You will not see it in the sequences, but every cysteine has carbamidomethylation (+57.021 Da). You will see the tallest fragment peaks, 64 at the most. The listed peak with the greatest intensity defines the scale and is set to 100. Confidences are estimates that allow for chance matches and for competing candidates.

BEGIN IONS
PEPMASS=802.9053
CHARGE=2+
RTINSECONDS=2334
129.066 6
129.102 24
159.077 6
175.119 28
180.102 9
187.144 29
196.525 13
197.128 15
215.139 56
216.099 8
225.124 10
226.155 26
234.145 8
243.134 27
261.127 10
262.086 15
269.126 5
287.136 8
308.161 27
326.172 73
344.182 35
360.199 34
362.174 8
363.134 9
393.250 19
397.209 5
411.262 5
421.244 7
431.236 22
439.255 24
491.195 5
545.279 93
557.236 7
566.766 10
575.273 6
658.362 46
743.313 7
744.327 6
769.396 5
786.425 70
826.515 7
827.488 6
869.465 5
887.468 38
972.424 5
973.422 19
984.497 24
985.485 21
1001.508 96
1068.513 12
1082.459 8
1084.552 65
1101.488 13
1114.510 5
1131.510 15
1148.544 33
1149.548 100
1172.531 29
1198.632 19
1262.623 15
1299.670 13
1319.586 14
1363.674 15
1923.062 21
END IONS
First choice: EITIM(ox)NTQINAGQR
Assignment confidence: 0.99
Other candidates: n/a
Modifications: oxidation on M5
Calculated mass: 1603.7988 Da
Precursor mass error: -1.7 ppm
Intensity explained: 59%
Bond coverage: 11 of 13
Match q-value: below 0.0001
Measured neutral mass: 1603.796 Da
Peak identities:
y9+ 1001.51
y5+ 545.28
b3-H2O+ 326.17
y7+ 786.43
y10-CH4SO+ 1084.55
a2+ 215.14
y6+ 658.36
y8+ 887.47
b3+ 344.18
y3+ 360.20
y10+ 1148.54
y1+ 175.12
b2+ 243.13
b4-H2O+ 439.26
y4+ 431.24
int(M(ox)N) 262.09
y10-NH3+ 1131.51
b2-H2O+ 225.12
int(IM(ox)) 261.13
int(M(ox)NT) 363.13
int(TIM(ox)) 362.17
int(NT) 216.10
int(AG) 129.07
y7-NH3+ 769.40
int(M(ox)NTQ) 491.20
y8-H2O+ 869.47
Probably mixed in: ASQFAQTQWCYSK (2+, m/z 802.86): b2+ 159.08, y2+ 234.15, b3+ 287.14, y3+ 397.21, y4+ 557.24, y5+ 743.31, y7+ 972.42

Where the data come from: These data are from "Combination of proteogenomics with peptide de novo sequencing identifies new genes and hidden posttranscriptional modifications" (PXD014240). In terms of species, the sample is from Sordaria macrospora. Conditions of this sample: strain: R19027 (wild type); genotype: wild type; genome: PRJNA391581; material: mycelium; time: 7 days; medium: BMM liquid medium; method: trypsin digestion, pH 8. Protein digestion was performed with trypsin.